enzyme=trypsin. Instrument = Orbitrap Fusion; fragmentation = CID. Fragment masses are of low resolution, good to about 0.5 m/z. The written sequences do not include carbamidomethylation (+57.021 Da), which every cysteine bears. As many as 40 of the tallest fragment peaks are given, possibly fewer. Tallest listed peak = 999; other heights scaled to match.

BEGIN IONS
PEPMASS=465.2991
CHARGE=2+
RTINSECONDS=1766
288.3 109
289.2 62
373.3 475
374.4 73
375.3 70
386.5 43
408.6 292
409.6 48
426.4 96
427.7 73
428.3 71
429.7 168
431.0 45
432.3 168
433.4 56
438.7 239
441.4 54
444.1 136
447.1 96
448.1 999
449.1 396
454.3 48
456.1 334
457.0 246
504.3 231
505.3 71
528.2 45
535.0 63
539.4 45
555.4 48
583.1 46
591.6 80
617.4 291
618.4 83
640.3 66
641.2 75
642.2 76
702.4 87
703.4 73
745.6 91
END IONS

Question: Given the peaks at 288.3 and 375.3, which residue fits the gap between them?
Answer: Gap of 87.0 observed, consistent with residue mass 87.0 for serine (S).

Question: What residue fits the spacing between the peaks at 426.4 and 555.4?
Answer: Gap 129.0: glutamate (E), residue mass 129.0.

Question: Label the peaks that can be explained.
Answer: 288.3 -> y2 +IR; 375.3 -> y3 +S; 504.3 -> y4 +E; 617.4 -> y5 +L; 745.6 -> y6 +K; 373.3 -> y6 2+; 426.4 -> b4; 555.4 -> b5 +E; 456.1 -> parent-H2O 2+; 505.3 -> y4 isotope; 618.4 -> y5 isotope

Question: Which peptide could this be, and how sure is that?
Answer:
* LAKLESIR [firm, 99%]

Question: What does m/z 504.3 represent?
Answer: Assignment for m/z 504.3: y4, i.e. the last 4 residues (ESIR), charge 1+.